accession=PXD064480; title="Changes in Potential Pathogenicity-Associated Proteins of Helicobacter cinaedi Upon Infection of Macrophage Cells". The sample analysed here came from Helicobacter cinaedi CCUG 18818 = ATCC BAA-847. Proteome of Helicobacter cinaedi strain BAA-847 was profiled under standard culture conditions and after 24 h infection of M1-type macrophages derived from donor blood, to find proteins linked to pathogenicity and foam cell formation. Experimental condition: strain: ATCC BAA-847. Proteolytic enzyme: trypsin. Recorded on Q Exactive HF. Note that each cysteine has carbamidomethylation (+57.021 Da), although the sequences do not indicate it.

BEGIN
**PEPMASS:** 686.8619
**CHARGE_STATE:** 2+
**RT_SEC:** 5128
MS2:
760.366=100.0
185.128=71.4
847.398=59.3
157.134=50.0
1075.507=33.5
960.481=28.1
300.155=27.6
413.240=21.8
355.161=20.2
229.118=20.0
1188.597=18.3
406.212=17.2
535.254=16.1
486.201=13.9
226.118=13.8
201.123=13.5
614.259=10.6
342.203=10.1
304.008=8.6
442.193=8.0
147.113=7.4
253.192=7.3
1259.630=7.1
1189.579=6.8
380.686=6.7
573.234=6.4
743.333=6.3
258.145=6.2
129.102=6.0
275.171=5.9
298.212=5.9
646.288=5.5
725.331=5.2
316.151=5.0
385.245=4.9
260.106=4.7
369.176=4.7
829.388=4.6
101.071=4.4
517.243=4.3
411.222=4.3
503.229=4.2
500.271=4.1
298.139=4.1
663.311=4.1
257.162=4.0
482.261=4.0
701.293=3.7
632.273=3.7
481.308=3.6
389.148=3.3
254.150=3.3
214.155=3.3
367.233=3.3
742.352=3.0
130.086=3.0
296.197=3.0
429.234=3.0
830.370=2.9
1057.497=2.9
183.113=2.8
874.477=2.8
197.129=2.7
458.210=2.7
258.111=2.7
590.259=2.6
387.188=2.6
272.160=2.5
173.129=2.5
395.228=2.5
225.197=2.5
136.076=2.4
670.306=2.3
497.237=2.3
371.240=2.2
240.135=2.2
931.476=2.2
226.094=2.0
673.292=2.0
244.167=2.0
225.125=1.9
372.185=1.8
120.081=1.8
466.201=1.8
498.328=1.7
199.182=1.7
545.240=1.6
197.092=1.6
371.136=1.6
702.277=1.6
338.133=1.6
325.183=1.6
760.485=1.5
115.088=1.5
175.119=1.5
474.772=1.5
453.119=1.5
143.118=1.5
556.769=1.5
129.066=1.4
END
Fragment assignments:
| m/z | ion |
|---|---|
| 147.113 | y1 |
| 275.171 | y2 |
| 406.212 | y3 |
| 535.254 | y4 |
| 663.311 | y5 |
| 760.366 | y6 |
| 380.686 | y6++ |
| 847.398 | y7 |
| 960.481 | y8 |
| 1075.507 | y9 |
| 1188.597 | y10 |
| 1259.630 | y11 |
| 185.128 | b2 |
| 298.212 | b3 |
| 413.240 | b4 |
| 129.102 | y1-H2O |
| 130.086 | y1-NH3 |
| 257.162 | y2-H2O |
| 258.145 | y2-NH3 |
| 517.243 | y4-H2O |
| 646.288 | y5-NH3 |
| 742.352 | y6-H2O |
| 743.333 | y6-NH3 |
| 829.388 | y7-H2O |
| 830.370 | y7-NH3 |
| 1057.497 | y9-H2O |
| 395.228 | b4-H2O |
| 157.134 | a2 |
| 385.245 | a4 |
| 173.129 | int LS-CO |
| 183.113 | int LS-H2O |
| 201.123 | int LS |
| 226.118 | int PQ |
| 229.118 | int LD |
| 260.106 | int MQ |
| 298.139 | int DLS-H2O |
| 300.155 | int ALD |
| 316.151 | int DLS |
| 342.203 | int LDL |
| 355.161 | int PQE |
| 371.136 | int QEM-H2O |
| 389.148 | int QEM |
| 429.234 | int LDLS |
| 442.193 | int SPQE |
| 486.201 | int PQEM |
| 614.259 | int PQEMQ |
| 101.071 | Q immonium |
Proposed peptides:
1. IALDLSPQEMQK: 0.99
Mods: none | Elemental formula: C59H101N15O20S | Calculated monoisotopic mass: 1371.7068 Da | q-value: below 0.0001 | Protein match: Lipoprotein (HCBAA847_0715, A0AAI8MLV0) | Position in protein: 444-455 | Neutral mass: 1371.709 Da | Order taken from the database: none